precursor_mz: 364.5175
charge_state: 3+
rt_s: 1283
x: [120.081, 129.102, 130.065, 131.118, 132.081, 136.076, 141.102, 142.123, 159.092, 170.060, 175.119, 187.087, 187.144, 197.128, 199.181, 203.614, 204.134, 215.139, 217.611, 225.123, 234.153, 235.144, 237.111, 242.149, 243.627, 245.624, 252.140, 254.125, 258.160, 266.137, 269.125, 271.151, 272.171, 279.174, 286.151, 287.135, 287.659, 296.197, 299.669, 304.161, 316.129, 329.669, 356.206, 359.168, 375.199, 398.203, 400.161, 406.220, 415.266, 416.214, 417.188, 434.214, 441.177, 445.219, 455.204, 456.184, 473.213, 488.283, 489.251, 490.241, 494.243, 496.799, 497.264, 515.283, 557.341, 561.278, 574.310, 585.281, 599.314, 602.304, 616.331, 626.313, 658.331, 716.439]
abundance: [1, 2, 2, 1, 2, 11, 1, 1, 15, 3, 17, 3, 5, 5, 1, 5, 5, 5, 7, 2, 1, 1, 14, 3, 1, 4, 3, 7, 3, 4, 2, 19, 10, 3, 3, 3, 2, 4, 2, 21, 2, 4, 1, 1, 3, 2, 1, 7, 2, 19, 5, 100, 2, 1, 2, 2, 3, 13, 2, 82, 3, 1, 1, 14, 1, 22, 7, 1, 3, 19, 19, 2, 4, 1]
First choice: NRYPAWER (confidence 99%)
Mods: none; Elemental formula: C49H70N16O13; Precursor error: -0.1 ppm; Explained intensity: 69%; Stretches of unproven order: none
Peak annotations: 136.076 imm(Y), 159.092 imm(W), 175.119 y1, 217.611 b3^2+, 237.111 y3-NH3^2+, 245.624 y3^2+, 254.125 b2-NH3, 266.137 b4^2+, 271.151 b2, 286.151 y2-H2O, 287.135 y2-NH3, 304.161 y2, 316.129 int(WE), 329.669 y5^2+, 406.220 a3, 417.188 b3-NH3, 434.214 b3, 473.213 y3-NH3, 489.251 y7^2+, 490.241 y3, 561.278 y4, 574.310 a5, 585.281 b5-NH3, 602.304 b5, 658.331 y5

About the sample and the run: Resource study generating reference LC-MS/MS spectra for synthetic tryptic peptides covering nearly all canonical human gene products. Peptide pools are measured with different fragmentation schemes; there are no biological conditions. Peptide fragmentation: HCD. Material: synthetic peptides.